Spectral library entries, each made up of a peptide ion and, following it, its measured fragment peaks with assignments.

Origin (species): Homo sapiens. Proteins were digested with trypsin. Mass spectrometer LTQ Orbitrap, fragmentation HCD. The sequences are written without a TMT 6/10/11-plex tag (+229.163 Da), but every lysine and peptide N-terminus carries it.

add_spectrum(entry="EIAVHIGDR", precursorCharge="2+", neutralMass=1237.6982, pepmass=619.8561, mz=[110.071, 115.086, 120.080, 136.076, 158.092, 173.091, 175.119, 183.113, 214.083, 230.076, 230.170, 251.150, 272.171, 273.212, 359.212, 376.276, 390.235, 447.313, 472.297, 543.337, 556.365, 562.340, 597.312, 602.366, 611.352, 642.403, 655.071, 673.408, 697.380, 709.406, 725.361, 767.415, 802.452, 880.501, 949.408, 1065.591, 1080.574, 1081.580, 1084.596, 1085.592], y=[704, 166, 261, 442, 153, 120, 826, 133, 144, 141, 999, 146, 116, 188, 233, 650, 118, 137, 199, 456, 158, 211, 132, 119, 185, 863, 118, 226, 128, 137, 119, 167, 193, 224, 117, 250, 166, 757, 695, 790], assignment=["imm. H", "", "", "", "y1-NH3", "", "y1", "", "", "", "whole tag", "", "", "", "b1", "", "b5(2+)", "", "b2", "b3", "", "", "y5", "", "", "b4", "", "", "", "", "", "y7", "", "y8", "", "", "", "", "", ""])
Assignment confidence: 0.99

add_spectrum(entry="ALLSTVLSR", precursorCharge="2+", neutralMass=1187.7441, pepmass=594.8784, mz=[109.229, 110.071, 110.496, 136.075, 147.626, 153.160, 153.806, 175.119, 215.391, 230.170, 241.736, 301.207, 305.984, 306.580, 338.595, 376.275, 385.334, 414.292, 458.088, 458.114, 470.795, 489.359, 527.376, 568.155, 614.406, 697.442, 715.455, 775.469, 788.343, 796.511, 806.177, 814.521, 822.954, 888.552, 927.608, 959.589, 1030.622, 1031.630, 1033.636, 1034.635], y=[116, 210, 135, 157, 127, 131, 123, 386, 146, 848, 141, 432, 160, 174, 172, 285, 183, 257, 191, 149, 189, 218, 291, 197, 190, 183, 602, 321, 171, 225, 188, 234, 159, 247, 315, 246, 325, 664, 474, 999], assignment=["", "", "", "", "", "", "", "y1", "", "whole tag", "", "b1", "", "", "", "", "", "b2", "", "", "", "", "b3", "", "b4", "b5-H2O", "b5", "y7", "", "b6-H2O", "", "b6", "", "y8", "b7", "", "", "", "", ""])
Assignment confidence: 0.99

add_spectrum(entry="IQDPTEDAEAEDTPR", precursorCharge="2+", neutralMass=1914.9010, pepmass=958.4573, mz=[110.071, 112.086, 115.465, 170.753, 173.055, 174.142, 175.119, 178.249, 180.817, 230.170, 253.336, 255.145, 272.171, 273.994, 283.221, 291.725, 293.345, 315.259, 325.534, 329.192, 343.254, 373.220, 443.176, 471.312, 472.683, 476.721, 488.247, 514.356, 576.234, 586.339, 735.789, 747.793, 754.515, 859.748, 888.401, 915.490, 916.527, 983.514, 1257.633, 1330.575], y=[147, 93, 71, 93, 77, 81, 421, 163, 88, 905, 101, 294, 189, 101, 113, 100, 111, 194, 108, 275, 344, 478, 117, 255, 98, 98, 118, 120, 115, 999, 110, 118, 111, 116, 211, 110, 119, 111, 117, 266], assignment=["", "imm. R-NH3", "", "", "", "", "y1", "", "", "whole tag", "", "y2-NH3", "y2", "", "", "", "", "a1", "", "", "b1", "y3", "DPTE internal", "b2", "", "", "y4", "", "", "b3", "", "", "", "", "y8", "", "", "", "", "y12"])
Assignment confidence: 0.99